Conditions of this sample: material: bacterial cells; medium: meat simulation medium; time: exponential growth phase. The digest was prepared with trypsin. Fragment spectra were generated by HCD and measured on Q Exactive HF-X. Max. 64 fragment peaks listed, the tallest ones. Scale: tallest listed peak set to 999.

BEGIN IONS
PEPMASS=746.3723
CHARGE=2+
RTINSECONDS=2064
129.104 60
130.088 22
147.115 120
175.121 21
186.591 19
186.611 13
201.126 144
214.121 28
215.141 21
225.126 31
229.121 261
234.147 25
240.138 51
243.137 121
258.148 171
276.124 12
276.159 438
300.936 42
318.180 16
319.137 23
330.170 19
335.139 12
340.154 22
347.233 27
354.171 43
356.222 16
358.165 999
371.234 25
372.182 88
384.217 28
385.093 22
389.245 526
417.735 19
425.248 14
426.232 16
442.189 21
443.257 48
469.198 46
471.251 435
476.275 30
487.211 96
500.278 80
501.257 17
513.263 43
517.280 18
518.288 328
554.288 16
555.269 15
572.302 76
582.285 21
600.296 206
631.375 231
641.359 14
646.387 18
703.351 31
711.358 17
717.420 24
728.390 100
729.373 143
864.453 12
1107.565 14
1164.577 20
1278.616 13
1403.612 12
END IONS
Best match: VNNGDQM(+15.99)AGIELSK
Confidence: highly likely, 90%
Modified residues: oxidation on M7 | Monoisotopic mass: 1490.7035 Da | Precursor mass error: +17.8 ppm | Bonds covered: 10 of 13 | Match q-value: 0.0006 | Protein's organism: Carnobacterium maltaromaticum | Measured neutral mass: 1490.730 Da
Assigned peaks: 147.12 y1+; 234.15 y2+; 347.23 y3+; 476.28 y4+; 646.39 y6+; 717.42 y7+; 864.45 y8+; 1107.57 y10+; 554.29 y10++; 1164.58 y11+; 1278.62 y12+; 214.12 b2+; 129.10 y1-H2O+; 130.09 y1-NH3+